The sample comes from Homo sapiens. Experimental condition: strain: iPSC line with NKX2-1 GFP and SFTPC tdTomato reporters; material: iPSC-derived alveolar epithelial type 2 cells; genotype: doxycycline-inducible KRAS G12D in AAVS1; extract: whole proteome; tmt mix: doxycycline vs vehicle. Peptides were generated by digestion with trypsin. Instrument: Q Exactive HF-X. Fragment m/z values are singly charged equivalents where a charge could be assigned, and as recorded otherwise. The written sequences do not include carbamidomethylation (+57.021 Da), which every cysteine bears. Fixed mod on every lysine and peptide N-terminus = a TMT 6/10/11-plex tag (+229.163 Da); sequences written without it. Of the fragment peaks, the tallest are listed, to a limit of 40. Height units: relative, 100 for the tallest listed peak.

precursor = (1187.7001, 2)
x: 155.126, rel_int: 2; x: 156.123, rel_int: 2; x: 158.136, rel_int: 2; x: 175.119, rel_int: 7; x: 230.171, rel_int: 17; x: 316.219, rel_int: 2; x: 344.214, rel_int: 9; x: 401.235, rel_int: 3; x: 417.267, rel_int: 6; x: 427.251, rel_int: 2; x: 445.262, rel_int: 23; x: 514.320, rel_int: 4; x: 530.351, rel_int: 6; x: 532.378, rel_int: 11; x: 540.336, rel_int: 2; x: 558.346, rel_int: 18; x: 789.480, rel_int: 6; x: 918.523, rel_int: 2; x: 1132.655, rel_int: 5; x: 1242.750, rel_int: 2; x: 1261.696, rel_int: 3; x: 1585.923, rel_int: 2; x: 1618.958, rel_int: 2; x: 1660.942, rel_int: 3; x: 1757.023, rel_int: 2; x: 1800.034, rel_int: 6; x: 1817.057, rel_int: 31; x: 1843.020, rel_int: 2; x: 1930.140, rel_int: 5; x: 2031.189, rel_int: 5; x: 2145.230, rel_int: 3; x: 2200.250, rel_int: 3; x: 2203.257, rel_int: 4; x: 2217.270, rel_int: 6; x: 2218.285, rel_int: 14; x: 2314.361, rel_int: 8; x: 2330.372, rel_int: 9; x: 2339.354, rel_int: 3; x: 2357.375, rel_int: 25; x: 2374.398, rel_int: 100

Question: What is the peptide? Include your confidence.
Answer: {"NTLPTKETIEQEKR": "confident"}

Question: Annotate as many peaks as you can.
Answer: 175.119 [y1] | 230.171 [tag ion] | 316.219 [a1] | 344.214 [b1] | 417.267 [a2] | 427.251 [b2-H2O] | 445.262 [b2] | 530.351 [a3] | 532.378 [y2] | 540.336 [b3-H2O] | 558.346 [b3] | 789.480 [y4] | 918.523 [y5] | 1132.655 [y7] | 1242.750 [b7] | 1261.696 [y8] | 1585.923 [b10] | 1618.958 [y9] | 1800.034 [y11-NH3] | 1817.057 [y11] | 1843.020 [b12] | 1930.140 [y12] | 2031.189 [y13] | 2374.398 [parent]

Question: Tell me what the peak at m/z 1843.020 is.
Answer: mz=1843.020; ion=b12; description=the first 12 residues (NTLPTKETIEQE), charge 1+

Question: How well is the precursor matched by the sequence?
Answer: The theoretical m/z is 1187.6991, which gives an error of +0.9 ppm.

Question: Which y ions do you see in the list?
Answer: y1, y2, y4, y5, y7, y8, y9, y11, y12 and y13.